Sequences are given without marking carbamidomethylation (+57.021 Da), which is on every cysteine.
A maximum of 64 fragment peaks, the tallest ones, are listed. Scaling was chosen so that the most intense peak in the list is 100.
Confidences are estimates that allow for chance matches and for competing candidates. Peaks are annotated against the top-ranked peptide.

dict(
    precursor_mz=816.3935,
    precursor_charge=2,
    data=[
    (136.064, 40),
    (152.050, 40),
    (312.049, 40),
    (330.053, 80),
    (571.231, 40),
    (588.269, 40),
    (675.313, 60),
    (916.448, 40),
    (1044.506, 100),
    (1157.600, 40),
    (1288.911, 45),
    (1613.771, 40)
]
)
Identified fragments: 1044.51 [y8+] | 675.31 [y5+] | 916.45 [y7+] | 571.23 [b6-NH3+] | 588.27 [b6+] | 1157.60 [y9+]
Sequence: GSDTNIQQLNEQER (0.90)
Modifications: none | Chemical formula: C64H106N22O28 | Calculated mass: 1630.7547 Da | Error: +10.9 ppm | Matched intensity: 53% | Bonds covered: 4 of 13 | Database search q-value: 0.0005 | Protein's organism: Escherichia coli

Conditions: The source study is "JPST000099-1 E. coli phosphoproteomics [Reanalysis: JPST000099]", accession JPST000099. Material from Escherichia coli was analysed. Conditions of this sample: extract: phosphopeptide enrichment. The protease used was trypsin. These spectra were measured on TripleTOF 5600.